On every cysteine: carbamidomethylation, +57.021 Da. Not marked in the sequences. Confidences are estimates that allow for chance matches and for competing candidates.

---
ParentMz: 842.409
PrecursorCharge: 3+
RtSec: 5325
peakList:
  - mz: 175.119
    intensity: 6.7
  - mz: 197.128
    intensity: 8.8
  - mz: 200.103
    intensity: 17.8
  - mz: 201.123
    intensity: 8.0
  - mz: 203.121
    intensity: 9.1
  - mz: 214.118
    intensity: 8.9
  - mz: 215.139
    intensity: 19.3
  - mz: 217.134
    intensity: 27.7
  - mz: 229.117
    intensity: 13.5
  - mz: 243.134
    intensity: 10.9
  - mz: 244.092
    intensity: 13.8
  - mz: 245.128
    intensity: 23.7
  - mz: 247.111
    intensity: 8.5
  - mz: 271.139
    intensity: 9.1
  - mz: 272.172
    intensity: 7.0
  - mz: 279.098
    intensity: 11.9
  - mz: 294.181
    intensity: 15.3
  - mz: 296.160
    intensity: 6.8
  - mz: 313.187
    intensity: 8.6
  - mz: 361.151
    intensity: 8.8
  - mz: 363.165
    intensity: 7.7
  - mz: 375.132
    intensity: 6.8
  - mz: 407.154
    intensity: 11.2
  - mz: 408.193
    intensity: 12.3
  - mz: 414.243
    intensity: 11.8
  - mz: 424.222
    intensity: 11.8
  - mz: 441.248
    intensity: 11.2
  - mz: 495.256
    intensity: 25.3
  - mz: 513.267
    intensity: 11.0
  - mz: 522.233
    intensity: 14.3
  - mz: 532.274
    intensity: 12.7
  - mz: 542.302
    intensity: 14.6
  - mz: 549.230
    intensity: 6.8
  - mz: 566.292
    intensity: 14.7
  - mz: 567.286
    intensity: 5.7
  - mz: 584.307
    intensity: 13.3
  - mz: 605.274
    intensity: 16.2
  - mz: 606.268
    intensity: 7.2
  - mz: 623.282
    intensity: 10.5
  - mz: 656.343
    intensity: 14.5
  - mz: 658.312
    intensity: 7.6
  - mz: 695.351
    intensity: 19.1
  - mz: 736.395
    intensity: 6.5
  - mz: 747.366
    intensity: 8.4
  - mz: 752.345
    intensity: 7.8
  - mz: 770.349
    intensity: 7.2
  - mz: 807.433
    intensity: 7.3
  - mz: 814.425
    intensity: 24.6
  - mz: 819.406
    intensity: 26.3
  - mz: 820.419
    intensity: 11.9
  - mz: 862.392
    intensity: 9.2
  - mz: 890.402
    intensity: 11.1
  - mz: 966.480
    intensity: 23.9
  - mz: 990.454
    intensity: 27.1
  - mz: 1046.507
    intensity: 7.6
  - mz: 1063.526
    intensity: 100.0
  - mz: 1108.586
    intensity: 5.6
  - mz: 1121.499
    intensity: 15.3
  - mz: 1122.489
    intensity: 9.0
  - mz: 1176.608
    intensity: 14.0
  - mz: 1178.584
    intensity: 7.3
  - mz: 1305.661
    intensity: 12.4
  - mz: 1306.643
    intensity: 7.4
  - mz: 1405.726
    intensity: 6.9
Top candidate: ELAQAAYDQMVELPFYNTFFK - confident, 99%
Modifications: none | Calculated monoisotopic mass: 2524.1984 Da | Intensity explained: 73% | Bond coverage: 16 of 20 | Protein match: Putrescine aminotransferase (SAMN04488557_1909, A0A1I7NF51) | Position in protein: 71-91 | Residues the ladder does not order: E1-L2, A3-A5, F20-K21
Interpreted peaks: 200.103 is internal-AQ, 201.123 is internal-VE-CO, 215.139 is a2, 217.134 is internal-PF-CO, 229.117 is internal-VE, 243.134 is b2, 244.092 is internal-DQ, 245.128 is internal-PF, 271.139 is internal-AQA, 279.098 is internal-YD, 294.181 is y2, 296.160 is b3-H2O, 313.187 is internal-LAQ, 363.165 is internal-NTF, 375.132 is internal-DQM, 407.154 is internal-YDQ, 408.193 is internal-PFY, 424.222 is b4-H2O, 441.248 is y3, 495.256 is b5-H2O, 513.267 is b5, 522.233 is internal-PFYN, 532.274 is y8 2+, 542.302 is y4, 566.292 is b6-H2O, 567.286 is b6-NH3, 584.307 is b6, 623.282 is internal-PFYNT, 656.343 is y5, 747.366 is b7, 770.349 is internal-PFYNTF, 819.406 is y6, 862.392 is b8, 966.480 is y7, 990.454 is b9, 1046.507 is y8-NH3, 1063.526 is y8, 1121.499 is b10, 1176.608 is y9, 1305.661 is y10

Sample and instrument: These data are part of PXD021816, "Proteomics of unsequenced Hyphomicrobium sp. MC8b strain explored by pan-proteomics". Organism(s): Hyphomicrobium sp. MC8b. Differential label-free shotgun proteomics of the unsequenced dichloromethane-degrading bacterium Hyphomicrobium sp. MC8b grown with dichloromethane or methanol as sole carbon source (five biological replicates each in the study), searched against a pan-proteome database of 13 Hyphomicrobium genomes. The aim was to identify proteins needed for dichloromethane degradation, notably the DcmA dehalogenase. Conditions of this sample: strain: MC8b; material: cells; medium: mineral minimal medium; time: exponential phase; genome: PRJEB40967. The digestion used trypsin. The instrument was Q Exactive HF.